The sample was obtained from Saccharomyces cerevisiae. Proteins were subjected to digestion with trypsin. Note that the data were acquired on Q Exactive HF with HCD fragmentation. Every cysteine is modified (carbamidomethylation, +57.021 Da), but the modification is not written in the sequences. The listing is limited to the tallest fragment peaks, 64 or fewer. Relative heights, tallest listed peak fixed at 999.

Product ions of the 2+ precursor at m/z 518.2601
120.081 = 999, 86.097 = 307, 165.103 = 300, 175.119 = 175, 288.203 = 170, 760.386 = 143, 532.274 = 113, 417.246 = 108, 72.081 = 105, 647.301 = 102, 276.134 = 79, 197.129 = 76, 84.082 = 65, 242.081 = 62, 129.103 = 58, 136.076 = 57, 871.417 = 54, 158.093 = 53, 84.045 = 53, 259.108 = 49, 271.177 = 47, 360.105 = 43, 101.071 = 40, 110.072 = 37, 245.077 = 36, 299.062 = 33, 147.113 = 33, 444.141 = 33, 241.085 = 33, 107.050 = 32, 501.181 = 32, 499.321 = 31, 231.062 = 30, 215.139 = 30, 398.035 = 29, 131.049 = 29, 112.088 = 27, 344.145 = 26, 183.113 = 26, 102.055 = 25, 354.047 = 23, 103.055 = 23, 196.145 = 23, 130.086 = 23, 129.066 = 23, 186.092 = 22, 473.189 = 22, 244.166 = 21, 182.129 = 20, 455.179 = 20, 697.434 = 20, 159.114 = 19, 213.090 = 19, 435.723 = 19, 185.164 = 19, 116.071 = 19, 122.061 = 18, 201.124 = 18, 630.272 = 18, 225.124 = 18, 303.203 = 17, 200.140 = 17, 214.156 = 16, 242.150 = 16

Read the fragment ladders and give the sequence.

For precursor m/z 518.2601 and charge 2+: neutral mass 1034.506 Da.

y ions, from the C-terminus, starting at water plus a proton (19.018):
y1 175.119: +156.101 = R
y2 288.203: +113.084 = L/I
y3 417.246: +129.043 = E
y4 532.274: +115.028 = D
y5 647.301: +115.027 = D
y6 760.386: +113.085 = L/I
Taking the last y ion from MH+ leaves 275.13 = possibly F + Q, or K + M(+15.99) (order not shown)

These steps get as far as <275.13>LDDELR, leaving the gaps open. Read L as L or I.

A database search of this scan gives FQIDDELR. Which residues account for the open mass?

The gap of 275.13 is FQ, calculated 275.127.
Calculated mass 1034.503 Da; observed 1034.506 Da.

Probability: 0.99
Annotated peaks: 175.119 [y1], 288.203 [y2], 417.246 [y3], 532.274 [y4], 647.301 [y5], 760.386 [y6], 276.134 [b2], 158.093 [y1-NH3], 271.177 [y2-NH3], 630.272 [y5-NH3], 871.417 [y7-NH3], 435.723 [y7-H2O^2], 259.108 [b2-NH3], 214.156 [internal QI-CO], 231.062 [internal DD], 242.150 [internal QI], 245.077 [internal DE], 344.145 [internal IDD], 360.105 [internal DDE], 473.189 [internal IDDE], 84.045 [immonium E-H2O], 86.097 [immonium L/I], 101.071 [immonium Q], 102.055 [immonium E], 112.088 [immonium R-NH3], 120.081 [immonium F]